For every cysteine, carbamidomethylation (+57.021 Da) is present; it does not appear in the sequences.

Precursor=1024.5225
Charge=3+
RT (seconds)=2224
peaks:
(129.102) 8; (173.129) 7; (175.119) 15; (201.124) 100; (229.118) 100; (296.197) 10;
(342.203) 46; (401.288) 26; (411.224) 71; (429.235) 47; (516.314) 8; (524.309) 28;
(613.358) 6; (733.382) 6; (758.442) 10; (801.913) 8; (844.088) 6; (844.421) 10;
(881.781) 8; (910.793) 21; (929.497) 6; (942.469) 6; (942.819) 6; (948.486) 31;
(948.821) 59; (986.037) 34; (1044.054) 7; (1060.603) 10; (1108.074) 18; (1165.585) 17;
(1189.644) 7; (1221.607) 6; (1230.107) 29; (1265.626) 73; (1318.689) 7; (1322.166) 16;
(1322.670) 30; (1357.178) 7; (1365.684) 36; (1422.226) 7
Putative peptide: DIISIAEDEDLRVHFEESSKLEDLLR [confident, 99%]
Molecular formula: C133H215N35O48 | Calculated monoisotopic mass: 3070.5459 Da | Share of listed intensity explained: 92% | Backbone bonds with an ion: 18 of 25 | Protein match: X-ray repair cross-complementing protein 6 (XRCC6, P12956) | Observed mass: 3070.546 Da | Residues whose order the peaks leave open: D1-I2, E9-D10, R12-V13, S18-K20, L21-E22
Fragment assignments:
- 175.119: y1
- 401.288: y3
- 516.314: y4
- 758.442: y6
- 1060.603: y9
- 1189.644: y10
- 1318.689: y11
- 733.382: y12 2+
- 801.913: y13 2+
- 929.497: y15 2+
- 986.037: y16 2+
- 1108.074: y18 2+
- 1165.585: y19 2+
- 1230.107: y20 2+
- 1265.626: y21 2+
- 1322.166: y22 2+
- 1365.684: y23 2+
- 910.793: y23 3+
- 1422.226: y24 2+
- 948.486: y24 3+
- 229.118: b2
- 342.203: b3
- 429.235: b4
- 613.358: b6
- 1357.178: y23-NH3 2+
- 411.224: b4-H2O
- 524.309: b5-H2O
- 201.124: a2
- 948.821: y24 3+ iso1
- 1322.670: y22 2+ iso1

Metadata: Sampled organism(s): Homo sapiens. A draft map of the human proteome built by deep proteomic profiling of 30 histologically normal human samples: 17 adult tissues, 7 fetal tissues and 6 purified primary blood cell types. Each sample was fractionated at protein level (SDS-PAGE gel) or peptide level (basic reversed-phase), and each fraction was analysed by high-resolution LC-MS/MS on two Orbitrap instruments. Sample conditions: clinical group: histologically normal; time: fetal; material: ovary; extract: basic reversed-phase peptide fractionation; method: basic reversed-phase fractionation, LTQ Orbitrap Velos; fraction: 25. Protease used: trypsin. Fragmentation used: HCD.